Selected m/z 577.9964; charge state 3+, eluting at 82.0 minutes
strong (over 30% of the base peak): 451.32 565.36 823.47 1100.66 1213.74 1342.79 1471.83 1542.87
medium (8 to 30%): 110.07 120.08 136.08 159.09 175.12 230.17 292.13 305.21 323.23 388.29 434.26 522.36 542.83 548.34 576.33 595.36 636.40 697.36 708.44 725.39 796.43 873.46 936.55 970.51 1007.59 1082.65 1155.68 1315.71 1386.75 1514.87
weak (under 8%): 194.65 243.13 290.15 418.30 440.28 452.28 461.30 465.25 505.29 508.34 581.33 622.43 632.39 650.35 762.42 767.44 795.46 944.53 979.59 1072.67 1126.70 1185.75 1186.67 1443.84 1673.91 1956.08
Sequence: DRLPLLDIAC[Carbamidomethyl]NK[TMTpro]
P(correct): 0.99
Lower-ranked matches: n/a
Monoisotopic mass: 1730.9674 Da
Share of listed intensity explained: 31%
Bonds covered: 7 of 11
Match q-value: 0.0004
Protein match: Phytanoyl-CoA hydroxylase-interacting protein (Phyhip, Q568Z9)
Location: 252-263
Species: Rattus norvegicus
Precursor neutral mass: 1730.967 Da
Residues whose order the peaks leave open: D1-L5
Interpreted peaks: 305.21 intact tag, 451.32 y1+, 465.25 b4-NH3+, 548.34 y2-NH3+, 565.36 y2+, 595.36 b5+, 708.44 b6+, 725.39 y3+, 796.43 y4+, 823.47 b7+, 936.55 b8+, 979.59 a9+, 1007.59 b9+

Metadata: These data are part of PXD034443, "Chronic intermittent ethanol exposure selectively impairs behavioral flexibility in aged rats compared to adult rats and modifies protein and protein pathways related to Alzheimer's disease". Material from Rattus norvegicus was analysed. Sample details: material: hippocampus; time: young adult (8 weeks old at start); tmt mix: ethanol gavage and water gavage rats; fraction: 6. Digested with trypsin. Instrument = Q Exactive HF.